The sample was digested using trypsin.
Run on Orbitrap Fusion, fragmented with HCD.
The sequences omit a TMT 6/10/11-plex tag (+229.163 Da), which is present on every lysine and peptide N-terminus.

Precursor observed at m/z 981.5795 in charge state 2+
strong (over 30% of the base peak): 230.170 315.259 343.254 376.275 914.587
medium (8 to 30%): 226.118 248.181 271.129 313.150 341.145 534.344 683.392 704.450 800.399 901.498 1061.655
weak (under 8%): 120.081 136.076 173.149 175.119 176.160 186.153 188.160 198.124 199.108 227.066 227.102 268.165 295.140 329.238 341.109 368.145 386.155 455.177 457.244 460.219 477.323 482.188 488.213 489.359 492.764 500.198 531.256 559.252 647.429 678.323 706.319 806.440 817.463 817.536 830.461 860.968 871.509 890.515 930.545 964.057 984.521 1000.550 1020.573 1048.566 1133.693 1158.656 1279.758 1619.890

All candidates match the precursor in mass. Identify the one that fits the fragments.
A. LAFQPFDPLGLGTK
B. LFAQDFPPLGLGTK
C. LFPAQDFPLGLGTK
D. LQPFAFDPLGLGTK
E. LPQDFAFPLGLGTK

E, LPQDFAFPLGLGTK.

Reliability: 0.99
Annotated peaks:
mz,ion
230.170,tag ion
914.587,y7
343.254,b1
376.275,y1
315.259,a1
704.450,y5
683.392,b4
226.118,internal PQ
534.344,y3
341.145,internal PQD
1061.655,y8
901.498,b6
1048.566,b7
830.461,b5
120.081,F immonium
477.323,y2
488.213,internal PQDF
559.252,internal PQDFA
1619.890,y13
647.429,y4
198.124,internal PQ-28
268.165,internal PLG
1020.573,a7
1279.758,y10
817.536,y6
706.319,internal PQDFAF